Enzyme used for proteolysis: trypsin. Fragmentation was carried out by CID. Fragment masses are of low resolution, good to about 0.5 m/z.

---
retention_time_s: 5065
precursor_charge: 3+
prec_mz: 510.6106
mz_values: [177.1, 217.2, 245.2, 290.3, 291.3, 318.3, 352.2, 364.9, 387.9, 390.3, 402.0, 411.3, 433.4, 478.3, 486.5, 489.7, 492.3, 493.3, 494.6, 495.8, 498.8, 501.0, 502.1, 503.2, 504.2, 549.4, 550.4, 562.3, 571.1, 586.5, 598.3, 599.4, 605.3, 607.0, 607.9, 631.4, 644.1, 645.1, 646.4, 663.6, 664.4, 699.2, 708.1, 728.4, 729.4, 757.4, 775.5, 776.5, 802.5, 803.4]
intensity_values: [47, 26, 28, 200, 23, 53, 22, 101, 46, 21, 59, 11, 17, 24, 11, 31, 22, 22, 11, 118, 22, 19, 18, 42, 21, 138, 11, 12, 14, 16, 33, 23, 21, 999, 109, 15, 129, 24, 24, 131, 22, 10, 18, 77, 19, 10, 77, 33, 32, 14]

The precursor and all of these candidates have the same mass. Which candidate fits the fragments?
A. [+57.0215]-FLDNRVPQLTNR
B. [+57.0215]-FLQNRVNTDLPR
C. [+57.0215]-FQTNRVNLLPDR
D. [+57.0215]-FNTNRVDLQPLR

[+57.0215]-FLDNRVPQLTNR, option A. Series b and y, matched ions: 15 for A, 3 for B, 7 for C and 2 for D.

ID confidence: 0.85
Marked peaks: 390.3 [y3], 503.2 [y4], 728.4 [y6], 364.9 [y6^2], 492.3 [y8^2], 549.4 [y9^2], 607.0 [y10^2], 663.6 [y11^2], 318.3 [b2], 352.2 [b5^2], 802.5 [b6], 402.0 [b6^2], 177.1 [a1], 290.3 [a2], 729.4 [y6 13C], 803.4 [b6 13C]